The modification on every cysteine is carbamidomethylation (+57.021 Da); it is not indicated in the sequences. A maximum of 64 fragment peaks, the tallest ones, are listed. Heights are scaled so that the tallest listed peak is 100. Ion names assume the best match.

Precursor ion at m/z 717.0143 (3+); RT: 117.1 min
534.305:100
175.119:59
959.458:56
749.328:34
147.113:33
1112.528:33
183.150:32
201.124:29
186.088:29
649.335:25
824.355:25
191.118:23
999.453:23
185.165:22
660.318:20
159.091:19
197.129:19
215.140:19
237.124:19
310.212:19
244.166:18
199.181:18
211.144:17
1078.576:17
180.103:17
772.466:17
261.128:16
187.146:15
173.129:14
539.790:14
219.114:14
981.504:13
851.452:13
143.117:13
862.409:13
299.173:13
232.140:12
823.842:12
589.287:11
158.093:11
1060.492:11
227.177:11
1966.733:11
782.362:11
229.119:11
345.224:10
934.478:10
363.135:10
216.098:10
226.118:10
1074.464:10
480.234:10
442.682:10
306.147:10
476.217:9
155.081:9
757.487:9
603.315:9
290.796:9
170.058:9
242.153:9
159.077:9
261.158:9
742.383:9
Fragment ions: 175.119 [y1 +R], 232.140 [y2 +G], 345.224 [y3 +I], 589.287 [y5 +ED], 749.328 [y6 +C], 862.409 [y7 +I], 959.458 [y8 +P], 480.234 [y8++], 1060.492 [y9 +T], 216.098 [b2 +TN], 363.135 [b3 +M(+15.99)], 476.217 [b4 +L], 158.093 [y1-NH3]
Best hit: TNM(+15.99)LLQLDGSTPICEDIGR
Confidence in the match: confident, 99%
Chemical formula: C88H149N25O33S2
Calculated mass: 2148.0191 Da
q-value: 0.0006
Protein: Mitochondrial-processing peptidase subunit beta (Pmpcb, Q03346)
Neutral mass: 2148.021 Da
Order not shown by the fragments: T1-N2, L5-S10, E15-D16

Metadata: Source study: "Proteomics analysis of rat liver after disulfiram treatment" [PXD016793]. The sample was prepared from Rattus norvegicus. Recorded for this sample: strain: Sprague-Dawley; material: liver; treatment: none (standard diet alone); dose: 0 mg/kg body weight; medium: standard diet; time: 12 weeks. Protein cleavage by trypsin. The mass spectrometer used was Q Exactive, with HCD as the fragmentation method.